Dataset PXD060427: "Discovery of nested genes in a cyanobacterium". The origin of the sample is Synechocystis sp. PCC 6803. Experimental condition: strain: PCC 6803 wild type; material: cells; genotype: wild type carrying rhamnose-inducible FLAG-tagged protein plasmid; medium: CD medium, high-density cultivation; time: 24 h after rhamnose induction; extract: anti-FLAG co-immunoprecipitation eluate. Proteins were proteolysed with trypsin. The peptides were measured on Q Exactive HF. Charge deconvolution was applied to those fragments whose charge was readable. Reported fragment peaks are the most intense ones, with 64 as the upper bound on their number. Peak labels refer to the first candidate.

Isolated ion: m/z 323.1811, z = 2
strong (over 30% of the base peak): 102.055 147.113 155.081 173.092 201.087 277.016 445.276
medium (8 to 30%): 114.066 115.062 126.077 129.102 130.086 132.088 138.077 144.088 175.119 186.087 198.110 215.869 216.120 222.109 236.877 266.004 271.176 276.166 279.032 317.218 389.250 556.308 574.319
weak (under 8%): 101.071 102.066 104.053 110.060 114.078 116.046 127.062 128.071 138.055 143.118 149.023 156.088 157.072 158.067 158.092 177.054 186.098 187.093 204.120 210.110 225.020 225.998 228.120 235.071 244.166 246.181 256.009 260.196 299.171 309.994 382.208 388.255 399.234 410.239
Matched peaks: 147.113 (y1), 260.196 (y2), 317.218 (y3), 388.255 (y4), 445.276 (y5), 574.319 (y6), 201.087 (b2), 129.102 (y1-H2O), 130.086 (y1-NH3), 556.308 (y6-H2O), 173.092 (a2), 186.087 (internal GAG), 299.171 (internal GAGL), 102.055 (imm(E))
Sequence: AEGAGLK
Probability correct: 99%
PTMs: none
Formula: C27H48N8O10
Calculated mass: 644.3493 Da
Error: -2.6 ppm
Backbone bonds with an ion: 6 of 6
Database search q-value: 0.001
Measured neutral mass: 644.348 Da